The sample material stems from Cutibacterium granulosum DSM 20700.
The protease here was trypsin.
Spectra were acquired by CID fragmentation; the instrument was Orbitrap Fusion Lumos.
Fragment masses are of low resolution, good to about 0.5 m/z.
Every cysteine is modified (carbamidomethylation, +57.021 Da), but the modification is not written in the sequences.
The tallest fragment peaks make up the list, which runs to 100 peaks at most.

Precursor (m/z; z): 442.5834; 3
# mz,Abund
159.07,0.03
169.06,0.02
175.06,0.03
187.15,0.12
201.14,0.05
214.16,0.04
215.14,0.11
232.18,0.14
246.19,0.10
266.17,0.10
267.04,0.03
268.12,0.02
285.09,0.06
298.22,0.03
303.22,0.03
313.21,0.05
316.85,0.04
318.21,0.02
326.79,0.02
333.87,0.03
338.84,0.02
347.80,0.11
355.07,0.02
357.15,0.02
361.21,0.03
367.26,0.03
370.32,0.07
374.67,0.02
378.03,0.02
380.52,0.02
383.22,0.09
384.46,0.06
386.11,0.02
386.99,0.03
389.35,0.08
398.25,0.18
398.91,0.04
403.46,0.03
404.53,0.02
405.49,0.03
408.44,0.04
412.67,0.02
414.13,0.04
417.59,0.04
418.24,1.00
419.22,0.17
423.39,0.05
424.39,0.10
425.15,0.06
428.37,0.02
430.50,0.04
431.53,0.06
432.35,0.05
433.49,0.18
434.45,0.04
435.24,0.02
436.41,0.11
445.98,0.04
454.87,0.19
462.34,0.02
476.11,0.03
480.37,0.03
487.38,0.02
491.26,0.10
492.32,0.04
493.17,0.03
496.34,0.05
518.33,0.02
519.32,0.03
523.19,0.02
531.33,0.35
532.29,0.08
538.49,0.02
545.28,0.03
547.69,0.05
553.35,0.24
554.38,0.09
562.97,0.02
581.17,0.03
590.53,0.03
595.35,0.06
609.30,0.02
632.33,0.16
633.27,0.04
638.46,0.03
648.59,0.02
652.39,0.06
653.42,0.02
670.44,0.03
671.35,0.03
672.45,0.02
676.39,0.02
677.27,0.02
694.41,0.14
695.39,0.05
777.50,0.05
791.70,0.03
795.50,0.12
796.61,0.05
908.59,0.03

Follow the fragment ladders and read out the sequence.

A precursor at m/z 442.5834 with charge 3+ means a neutral mass of 1324.728 Da.

y ladder, read from the C-terminal end, beginning with water plus a proton (19.018):
y1 175.06: +156.04 = R
y2 232.18: +57.12 = G
y3 418.24: +186.06 = W
y4 531.33: +113.09 = L/I
y5 632.33: +101.00 = T
How far from the last y ion to MH+? 693.41 = a gap of unknown composition

b series read N-terminus first; origin at a proton (1.007):
b2 266.17: +265.16 = possibly H + K/Q (order not shown)
b3 367.26: +101.09 = T
b5 595.35: +228.09 = possibly D + L/I, or E + V, or M + P, or N + N (order not shown)
b6 694.41: +99.06 = V
b7 795.50: +101.09 = T
b8 908.59: +113.09 = L/I
Final b -> MH+ less water: 399.14 = a gap of unknown composition

That gives [gap 265.16]T[gap 228.09]VTLWGR; these steps do not settle the rest. L = Leu or Ile.

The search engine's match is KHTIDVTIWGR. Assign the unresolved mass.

KH accounts for the 265.16 gap (calc. 265.154).
ID accounts for the 228.09 gap (calc. 228.111).
Whole peptide: calculated 1324.725 Da, measured 1324.728.

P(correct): 0.99
Explained peaks: 175.06 y1, 232.18 y2, 418.24 y3, 531.33 y4, 632.33 y5, 266.17 b2, 367.26 b3, 595.35 b5, 694.41 b6, 347.80 b6 2+, 795.50 b7, 398.25 b7 2+, 908.59 b8, 454.87 b8 2+, 214.16 y2-H2O, 215.14 y2-NH3, 462.34 b4-H2O, 389.35 b7-H2O 2+, 159.07 Imm-W, 419.22 y3 M+1, 532.29 y4 M+1, 633.27 y5 M+1, 695.39 b6 M+1, 796.61 b7 M+1